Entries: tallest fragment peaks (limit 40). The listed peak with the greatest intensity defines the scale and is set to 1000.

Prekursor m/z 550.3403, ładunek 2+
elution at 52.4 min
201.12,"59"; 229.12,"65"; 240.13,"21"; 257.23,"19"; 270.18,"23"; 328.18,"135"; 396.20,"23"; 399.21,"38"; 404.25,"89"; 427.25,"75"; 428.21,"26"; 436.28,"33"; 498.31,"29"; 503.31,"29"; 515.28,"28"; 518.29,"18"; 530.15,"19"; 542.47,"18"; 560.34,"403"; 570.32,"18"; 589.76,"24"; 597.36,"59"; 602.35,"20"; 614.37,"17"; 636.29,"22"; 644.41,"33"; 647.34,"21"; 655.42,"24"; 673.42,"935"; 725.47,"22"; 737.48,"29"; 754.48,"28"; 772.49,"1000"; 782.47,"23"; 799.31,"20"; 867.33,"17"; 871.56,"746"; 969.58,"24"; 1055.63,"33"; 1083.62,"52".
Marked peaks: a2 201.12; b2 229.12; internal VLG 270.18; b3 328.18; y3 404.25; b4 427.25; y8^2+ 436.28; y4 503.31; y5 560.34; b6 597.36; y6-18 655.42; y6 673.42; y7-18 754.48; y7 772.49; y8 871.56
Sequences that fit:
* DIVVLGVEKK	0.99
Modified residues: none; Mass error: +1.1 ppm; Explained intensity: 86%; Cleavages seen: 6 of 9; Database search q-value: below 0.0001; Species: Homo sapiens; Precursor neutral mass: 1098.666 Da

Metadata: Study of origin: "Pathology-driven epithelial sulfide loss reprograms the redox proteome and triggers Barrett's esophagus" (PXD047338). Sample: Homo sapiens. Sample conditions: material: esophageal biopsy. Peptides were generated by digestion with trypsin. What were the spectra measured on? timsTOF Pro 2.